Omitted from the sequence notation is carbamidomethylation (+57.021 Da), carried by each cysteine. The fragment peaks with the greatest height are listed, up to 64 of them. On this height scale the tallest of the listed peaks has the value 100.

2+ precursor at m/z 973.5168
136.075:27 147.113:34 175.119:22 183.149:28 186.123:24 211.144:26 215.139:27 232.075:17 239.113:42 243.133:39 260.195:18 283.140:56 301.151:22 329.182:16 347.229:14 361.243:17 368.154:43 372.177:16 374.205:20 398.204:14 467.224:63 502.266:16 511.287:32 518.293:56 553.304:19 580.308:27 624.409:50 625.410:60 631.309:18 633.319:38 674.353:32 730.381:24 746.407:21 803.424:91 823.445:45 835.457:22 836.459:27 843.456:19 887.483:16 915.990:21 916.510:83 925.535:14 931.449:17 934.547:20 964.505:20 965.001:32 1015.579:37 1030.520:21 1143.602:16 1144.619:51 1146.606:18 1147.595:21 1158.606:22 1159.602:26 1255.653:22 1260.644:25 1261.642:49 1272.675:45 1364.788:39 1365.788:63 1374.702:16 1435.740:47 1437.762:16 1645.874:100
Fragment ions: y1 +K 147.113, y2 +I 260.195, y3 +S 347.229, y5 +GN 518.293, y6 +D 633.319, y7 +I 746.407, y8 +G 803.424, y9 +L 916.510, y10 +V 1015.579, y11 +E 1144.619, y12 +Q 1272.675, y13 +Y 1435.740, y15 +PL 1645.874, y15^2 823.445, y16^2 +K 887.483, y17^2 +G 915.990, b3 +DGK 301.151, b4 +P 398.204, b5 +L 511.287, b6 +Y 674.353, b8 +QE 931.449, b9 +V 1030.520, b10 +L 1143.602, y12-NH3 1255.653, b3-H2O 283.140, precursor-H2O^2 964.505, precursor-NH3^2 965.001, internal PL-CO 183.149, internal GK 186.123, internal PL 211.144, internal PLY 374.205, internal PLYQ 502.266, internal PLYQE 631.309, internal PLYQEV 730.381, Imm-Y 136.075
ID: DGKPLYQEVLGIDGNSIK
ID confidence: 99%
Mods: none | Elemental formula: C86H140N22O29 | Precursor error: +1.7 ppm | Bonds covered: 16 of 17 | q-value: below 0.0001 | Order not fixed by the main ion series: G14-N15

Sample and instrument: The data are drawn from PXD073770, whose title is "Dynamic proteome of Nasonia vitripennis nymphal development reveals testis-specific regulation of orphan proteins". The sample under study is from Nasonia vitripennis. Digestion of the proteins employed trypsin. Instrument for these spectra: Q Exactive HF.